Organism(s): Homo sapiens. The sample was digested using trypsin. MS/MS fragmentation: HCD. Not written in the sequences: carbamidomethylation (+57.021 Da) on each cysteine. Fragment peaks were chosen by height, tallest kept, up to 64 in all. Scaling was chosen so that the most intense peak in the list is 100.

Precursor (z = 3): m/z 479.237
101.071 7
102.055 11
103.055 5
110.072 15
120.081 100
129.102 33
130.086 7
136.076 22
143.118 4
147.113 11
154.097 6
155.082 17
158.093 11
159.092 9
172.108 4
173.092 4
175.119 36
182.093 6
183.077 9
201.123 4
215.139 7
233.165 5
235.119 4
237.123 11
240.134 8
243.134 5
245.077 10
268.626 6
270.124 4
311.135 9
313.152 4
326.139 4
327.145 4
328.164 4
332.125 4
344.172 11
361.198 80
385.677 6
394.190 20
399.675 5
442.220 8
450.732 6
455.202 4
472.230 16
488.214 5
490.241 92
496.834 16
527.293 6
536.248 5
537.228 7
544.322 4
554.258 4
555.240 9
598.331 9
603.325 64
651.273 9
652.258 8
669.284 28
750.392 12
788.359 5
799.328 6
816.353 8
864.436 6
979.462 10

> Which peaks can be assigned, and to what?
120.08 -> Imm-F | 490.24 -> y3 | 361.20 -> y2 | 603.33 -> y4 | 175.12 -> y1 | 669.28 -> b6-NH3 | 472.23 -> y3-H2O | 750.39 -> y5 | 102.06 -> Imm-E | 158.09 -> y1-NH3 | 344.17 -> y2-NH3 | 979.46 -> y7 | 159.09 -> Imm-W | 183.08 -> b2-NH3 | 555.24 -> b5-NH3 | 311.14 -> b3-H2O | 816.35 -> b7-NH3 | 101.07 -> a1 | 215.14 -> internal LE-CO | 182.09 -> b2-H2O | 864.44 -> y6 | 243.13 -> internal LE | 172.11 -> a2 | 554.26 -> b5-H2O

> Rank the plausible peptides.
* QAEKDNFLEWR | 0.99